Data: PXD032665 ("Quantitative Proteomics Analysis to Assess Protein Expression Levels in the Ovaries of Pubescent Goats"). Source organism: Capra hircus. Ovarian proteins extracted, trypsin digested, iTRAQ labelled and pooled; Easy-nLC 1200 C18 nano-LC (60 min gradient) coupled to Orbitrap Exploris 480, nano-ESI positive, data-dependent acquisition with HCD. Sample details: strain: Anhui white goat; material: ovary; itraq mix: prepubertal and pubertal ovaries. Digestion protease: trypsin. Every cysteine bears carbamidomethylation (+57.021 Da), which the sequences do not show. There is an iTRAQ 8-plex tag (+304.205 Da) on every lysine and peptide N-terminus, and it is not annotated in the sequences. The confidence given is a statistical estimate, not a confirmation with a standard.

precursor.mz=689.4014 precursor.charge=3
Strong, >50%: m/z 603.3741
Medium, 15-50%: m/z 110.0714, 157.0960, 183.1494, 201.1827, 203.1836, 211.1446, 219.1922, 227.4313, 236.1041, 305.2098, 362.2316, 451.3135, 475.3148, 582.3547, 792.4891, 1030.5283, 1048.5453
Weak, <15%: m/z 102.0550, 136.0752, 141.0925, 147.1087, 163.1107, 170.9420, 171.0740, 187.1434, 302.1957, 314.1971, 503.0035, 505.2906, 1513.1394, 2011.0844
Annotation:
451.3135 y1 +K
582.3547 y2 +M
792.4891 y4 +PL
362.2316 b1 +G
475.3148 b2 +L
603.3741 b3 +Q
1030.5283 b7-H2O
305.2098 whole tag
Putative peptide: GLQPSCTIIPLMK (99%)
Modifications: only the fixed ones; Molecular formula: C78[13C]14H160N22[15N]2O24S2; Monoisotopic mass: 2065.1889 Da; Precursor error: -3.2 ppm; Matched intensity: 40%; Bond coverage: 6 of 12; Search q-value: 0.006; Neutral mass: 2065.182 Da; Residues the ladder does not order: P4-I9, P10-L11